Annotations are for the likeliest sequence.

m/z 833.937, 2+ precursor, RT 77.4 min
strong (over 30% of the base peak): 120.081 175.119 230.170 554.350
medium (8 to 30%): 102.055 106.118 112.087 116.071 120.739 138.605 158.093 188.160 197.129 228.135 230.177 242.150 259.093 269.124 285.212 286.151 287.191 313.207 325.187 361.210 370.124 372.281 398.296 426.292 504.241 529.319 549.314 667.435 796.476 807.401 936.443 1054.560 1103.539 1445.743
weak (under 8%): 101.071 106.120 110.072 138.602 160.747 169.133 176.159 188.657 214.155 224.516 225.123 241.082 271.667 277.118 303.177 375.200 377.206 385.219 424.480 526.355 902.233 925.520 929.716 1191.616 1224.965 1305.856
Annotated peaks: [(175.12, "y1"), (303.18, "y2"), (549.31, "y4"), (807.40, "y6"), (936.44, "y7"), (377.21, "b1"), (158.09, "y1-17"), (286.15, "y2-17"), (385.22, "y3-17"), (426.29, "b2-64"), (554.35, "b3-64"), (667.44, "b4-64"), (796.48, "b5-64"), (925.52, "b6-64"), (1054.56, "b7-64"), (375.20, "internal-FVQ"), (101.07, "imm(Q)"), (102.06, "imm(E)"), (112.09, "imm(R-17)"), (120.08, "imm(F)"), (230.17, "tag ion")]
Peptide call: [TMT6plex]-M[Oxidation]LQIEEEFVQR [near certain, 99%]
Theoretical neutral mass: 1665.8599 Da; Backbone bonds with an ion: 6 of 10; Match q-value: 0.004; Protein match: T-complex protein 1 subunit gamma (CCT3, P48605); Residues: 269-279; Order not fixed by the main ion series: L2-I4, F8-V9

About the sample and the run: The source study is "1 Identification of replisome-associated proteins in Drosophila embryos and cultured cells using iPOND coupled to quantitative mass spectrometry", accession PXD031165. Organism: Drosophila melanogaster. Experimental condition: material: whole embryos; time: 3-5 h after egg laying (post-MZT); extract: iPOND streptavidin pull-down of EdU-labelled nascent chromatin; multiplexed conditions: EdU pulse and thymidine chase replicates. Protease used: trypsin. Fragmentation was done with HCD.